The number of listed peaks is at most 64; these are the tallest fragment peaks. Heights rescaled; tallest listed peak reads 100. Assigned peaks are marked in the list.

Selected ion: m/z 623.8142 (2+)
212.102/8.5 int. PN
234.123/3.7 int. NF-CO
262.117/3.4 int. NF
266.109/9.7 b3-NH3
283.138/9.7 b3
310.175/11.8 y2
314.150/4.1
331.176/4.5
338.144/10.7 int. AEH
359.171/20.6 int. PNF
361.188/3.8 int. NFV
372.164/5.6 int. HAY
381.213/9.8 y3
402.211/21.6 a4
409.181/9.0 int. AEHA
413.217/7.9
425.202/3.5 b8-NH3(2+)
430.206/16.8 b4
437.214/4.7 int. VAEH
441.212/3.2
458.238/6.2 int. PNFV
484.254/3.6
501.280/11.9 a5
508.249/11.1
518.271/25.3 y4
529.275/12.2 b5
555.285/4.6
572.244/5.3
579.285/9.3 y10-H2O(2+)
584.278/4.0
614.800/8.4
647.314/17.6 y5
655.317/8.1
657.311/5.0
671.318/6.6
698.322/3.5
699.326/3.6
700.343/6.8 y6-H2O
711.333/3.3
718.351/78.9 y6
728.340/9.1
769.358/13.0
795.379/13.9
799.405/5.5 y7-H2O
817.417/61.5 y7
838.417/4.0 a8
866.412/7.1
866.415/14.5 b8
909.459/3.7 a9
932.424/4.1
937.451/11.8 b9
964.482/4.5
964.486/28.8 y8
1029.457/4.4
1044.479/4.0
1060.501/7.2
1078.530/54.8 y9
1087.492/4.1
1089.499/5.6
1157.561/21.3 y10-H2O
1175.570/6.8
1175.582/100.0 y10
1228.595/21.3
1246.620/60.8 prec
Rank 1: APNFVAEHAYK (confidence 99%)
PTMs: none
Formula: C58H83N15O16
Monoisotopic mass: 1245.6142 Da
Matched intensity: 78%
Cleavages seen: 9 of 10
Protein: Arginine--tRNA ligase (argS, B8H4W0)

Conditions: The sample derives from Caulobacter vibrioides NA1000. Experimental condition: strain: NA1000; material: whole cells. The proteins were cleaved with trypsin. Tandem mass spectra were obtained on timsTOF Pro.